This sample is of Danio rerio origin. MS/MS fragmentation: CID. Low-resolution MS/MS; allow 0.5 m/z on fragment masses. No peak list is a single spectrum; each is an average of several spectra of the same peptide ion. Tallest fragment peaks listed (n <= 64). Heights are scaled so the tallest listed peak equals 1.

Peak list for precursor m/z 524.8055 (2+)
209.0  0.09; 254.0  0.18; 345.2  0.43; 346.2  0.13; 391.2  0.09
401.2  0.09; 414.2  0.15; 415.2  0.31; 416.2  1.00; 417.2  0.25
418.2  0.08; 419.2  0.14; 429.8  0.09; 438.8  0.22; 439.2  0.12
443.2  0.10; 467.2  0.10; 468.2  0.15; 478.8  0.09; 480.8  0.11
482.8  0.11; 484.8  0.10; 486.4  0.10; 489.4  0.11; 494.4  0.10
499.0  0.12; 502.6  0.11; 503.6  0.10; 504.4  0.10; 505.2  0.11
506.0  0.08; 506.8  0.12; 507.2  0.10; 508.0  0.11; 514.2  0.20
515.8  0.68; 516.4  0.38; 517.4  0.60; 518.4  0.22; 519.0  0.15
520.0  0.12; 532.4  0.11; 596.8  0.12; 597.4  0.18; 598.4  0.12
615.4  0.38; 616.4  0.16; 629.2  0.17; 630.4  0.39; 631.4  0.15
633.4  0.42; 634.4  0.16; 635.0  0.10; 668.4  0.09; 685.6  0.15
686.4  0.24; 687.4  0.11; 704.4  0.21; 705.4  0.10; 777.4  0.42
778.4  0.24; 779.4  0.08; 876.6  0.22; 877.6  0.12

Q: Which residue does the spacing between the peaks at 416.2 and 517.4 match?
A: It works out to 101.2, which fits threonine (T) (residue mass 101.0).

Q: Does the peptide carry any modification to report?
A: The answer is no.

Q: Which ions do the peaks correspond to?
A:
345.2  y3
416.2  y4
517.4  y5
630.4  y6
777.4  y7
876.6  y8
438.8  y8++
489.4  y9++
419.2  b4
532.4  b5
633.4  b6
704.4  b7
401.2  b4-H2O
615.4  b6-H2O
686.4  b7-H2O
391.2  a4
515.8  prec-H2O++
417.2  y4 isotope
518.4  y5 isotope
616.4  b6-H2O isotope
631.4  y6 isotope
634.4  b6 isotope
687.4  b7-H2O isotope
705.4  b7 isotope
778.4  y7 isotope
877.6  y8 isotope

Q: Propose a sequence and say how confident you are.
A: ATVFLTAPTK, probability 0.99

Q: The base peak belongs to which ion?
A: It is y4 at m/z 416.2: the last 4 residues (APTK), charge 1+.

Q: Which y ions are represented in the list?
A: y3, y4, y5, y6, y7, y8 and y9.

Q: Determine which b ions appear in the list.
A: b4, b5, b6 and b7.

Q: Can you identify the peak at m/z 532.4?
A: The peak at m/z 532.4 comes from b5, that is, the first 5 residues (ATVFL), charge 1+.